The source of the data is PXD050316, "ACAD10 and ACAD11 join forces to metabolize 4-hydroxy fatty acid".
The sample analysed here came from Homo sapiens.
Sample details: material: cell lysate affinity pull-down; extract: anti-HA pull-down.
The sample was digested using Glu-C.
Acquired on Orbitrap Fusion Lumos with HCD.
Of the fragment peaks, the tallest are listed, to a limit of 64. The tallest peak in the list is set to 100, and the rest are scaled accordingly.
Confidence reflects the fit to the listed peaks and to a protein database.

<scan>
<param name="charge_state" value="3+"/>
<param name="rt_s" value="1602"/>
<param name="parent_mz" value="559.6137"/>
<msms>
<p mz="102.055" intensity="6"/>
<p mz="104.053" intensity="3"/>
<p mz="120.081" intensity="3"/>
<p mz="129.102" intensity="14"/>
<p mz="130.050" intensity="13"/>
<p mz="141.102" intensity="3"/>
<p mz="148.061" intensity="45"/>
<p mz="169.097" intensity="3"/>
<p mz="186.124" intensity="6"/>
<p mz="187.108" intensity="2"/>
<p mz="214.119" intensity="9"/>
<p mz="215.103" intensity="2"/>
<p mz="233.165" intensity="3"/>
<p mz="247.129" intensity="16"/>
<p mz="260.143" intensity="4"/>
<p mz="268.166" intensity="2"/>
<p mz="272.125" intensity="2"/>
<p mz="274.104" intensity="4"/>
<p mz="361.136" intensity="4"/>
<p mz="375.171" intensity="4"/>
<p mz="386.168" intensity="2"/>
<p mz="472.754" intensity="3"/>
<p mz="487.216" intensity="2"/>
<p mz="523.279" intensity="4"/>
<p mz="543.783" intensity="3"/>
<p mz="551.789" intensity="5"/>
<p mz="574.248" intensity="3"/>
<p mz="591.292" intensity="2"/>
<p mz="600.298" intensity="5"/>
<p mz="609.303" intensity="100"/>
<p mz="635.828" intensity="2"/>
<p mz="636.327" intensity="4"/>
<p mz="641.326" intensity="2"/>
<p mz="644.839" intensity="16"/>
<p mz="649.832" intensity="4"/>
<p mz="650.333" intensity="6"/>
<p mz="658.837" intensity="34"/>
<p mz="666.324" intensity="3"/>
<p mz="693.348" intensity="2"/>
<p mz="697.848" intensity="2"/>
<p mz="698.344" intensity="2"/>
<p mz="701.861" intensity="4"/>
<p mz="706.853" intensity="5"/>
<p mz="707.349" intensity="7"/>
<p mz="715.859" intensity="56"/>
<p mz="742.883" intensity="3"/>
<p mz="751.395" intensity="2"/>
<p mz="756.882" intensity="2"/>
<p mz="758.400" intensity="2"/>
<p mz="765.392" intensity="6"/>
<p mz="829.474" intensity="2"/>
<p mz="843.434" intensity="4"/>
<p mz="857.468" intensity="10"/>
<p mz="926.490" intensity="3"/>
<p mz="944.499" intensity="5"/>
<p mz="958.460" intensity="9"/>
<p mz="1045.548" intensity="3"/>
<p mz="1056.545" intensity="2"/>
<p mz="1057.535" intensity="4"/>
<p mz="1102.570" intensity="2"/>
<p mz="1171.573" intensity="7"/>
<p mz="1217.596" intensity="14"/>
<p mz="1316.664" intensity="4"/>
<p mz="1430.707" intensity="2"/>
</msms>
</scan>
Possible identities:
1. MKDLRNVSTGDVNVE, probability 99%
Modified residues: none | Calculated monoisotopic mass: 1675.8199 Da | Precursor error: -0.4 ppm | Bonds covered: 11 of 14 | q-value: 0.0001 | Organism: Homo sapiens | Observed mass: 1675.819 Da | Stretches of unproven order: M1-K2, L4-N6
Identified fragments: 102.055 imm E, 104.053 imm M, 130.050 y1-H2O, 148.061 y1, 169.097 internal VS-H2O, 186.124 internal NV-CO, 187.108 internal VS, 214.119 internal NV, 215.103 internal DV, 247.129 y2, 260.143 b2, 272.125 internal GDV, 274.104 internal TGD, 361.136 internal STGD, 375.171 b3, 386.168 internal GDVN, 472.754 b8²⁺, 523.279 b9²⁺, 551.789 b10²⁺, 600.298 b11-H2O²⁺, 609.303 b11²⁺, 649.832 b12-H2O²⁺, 650.333 b12-H2O²⁺ iso1, 658.837 b12²⁺, 706.853 b13-H2O²⁺, 707.349 b13-NH3²⁺, 715.859 b13²⁺, 756.882 b14-NH3²⁺, 758.400 b6, 765.392 b14²⁺, 829.474 a7, 857.468 b7, 926.490 b8-H2O, 944.499 b8, 1045.548 b9, 1102.570 b10, 1171.573 y11-H2O, 1217.596 b11, 1316.664 b12, 1430.707 b13